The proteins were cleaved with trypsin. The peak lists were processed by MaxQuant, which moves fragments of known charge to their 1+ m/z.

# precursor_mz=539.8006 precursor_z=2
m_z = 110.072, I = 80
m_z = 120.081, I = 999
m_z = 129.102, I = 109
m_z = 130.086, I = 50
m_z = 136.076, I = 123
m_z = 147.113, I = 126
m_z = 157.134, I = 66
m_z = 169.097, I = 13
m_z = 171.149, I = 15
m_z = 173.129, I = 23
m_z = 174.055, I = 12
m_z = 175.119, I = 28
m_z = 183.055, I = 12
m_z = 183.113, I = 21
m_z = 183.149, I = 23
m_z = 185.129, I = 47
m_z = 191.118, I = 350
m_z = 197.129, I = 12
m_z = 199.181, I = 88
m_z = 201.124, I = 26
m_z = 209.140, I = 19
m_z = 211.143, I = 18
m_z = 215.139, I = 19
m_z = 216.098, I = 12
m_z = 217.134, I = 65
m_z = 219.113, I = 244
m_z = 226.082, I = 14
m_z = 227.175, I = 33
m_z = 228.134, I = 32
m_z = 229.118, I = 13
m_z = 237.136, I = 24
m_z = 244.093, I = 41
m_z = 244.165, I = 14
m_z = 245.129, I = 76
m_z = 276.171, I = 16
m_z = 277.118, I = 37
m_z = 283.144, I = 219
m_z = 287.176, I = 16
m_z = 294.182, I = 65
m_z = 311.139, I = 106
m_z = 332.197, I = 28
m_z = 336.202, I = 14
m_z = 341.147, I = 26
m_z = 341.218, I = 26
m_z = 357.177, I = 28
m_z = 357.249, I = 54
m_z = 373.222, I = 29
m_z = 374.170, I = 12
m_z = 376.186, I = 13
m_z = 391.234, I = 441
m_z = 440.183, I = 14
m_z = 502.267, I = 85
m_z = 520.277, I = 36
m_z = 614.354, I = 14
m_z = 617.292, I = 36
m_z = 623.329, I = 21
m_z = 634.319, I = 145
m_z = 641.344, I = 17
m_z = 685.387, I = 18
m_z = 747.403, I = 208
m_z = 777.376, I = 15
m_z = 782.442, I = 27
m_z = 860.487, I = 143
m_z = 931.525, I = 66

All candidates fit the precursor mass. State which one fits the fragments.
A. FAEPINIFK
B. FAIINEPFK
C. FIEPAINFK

Answer: B
Tally of matched b and y ions: 5 for A, 10 for B and 3 for C.

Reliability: very high, 99%
Peaks accounted for: 120.081 [imm F], 391.234 [y3], 191.118 [a2], 219.113 [b2], 747.403 [y6], 634.319 [y5], 860.487 [y7], 147.113 [y1], 129.102 [y1-H2O], 199.181 [internal II-CO], 502.267 [y4-H2O], 245.129 [internal PF], 157.134 [internal AI-CO], 931.525 [y8], 217.134 [internal PF-CO], 294.182 [y2], 130.086 [y1-NH3], 185.129 [internal AI], 244.093 [internal NE], 520.277 [y4], 617.292 [y5-NH3], 227.175 [internal II], 228.134 [internal IN], 373.222 [y3-H2O], 332.197 [b3], 357.177 [internal INE], 341.147 [internal NEP], 341.218 [internal IIN], 276.171 [y2-H2O], 226.082 [internal NE-H2O], 216.098 [internal NE-CO], 374.170 [internal EPF]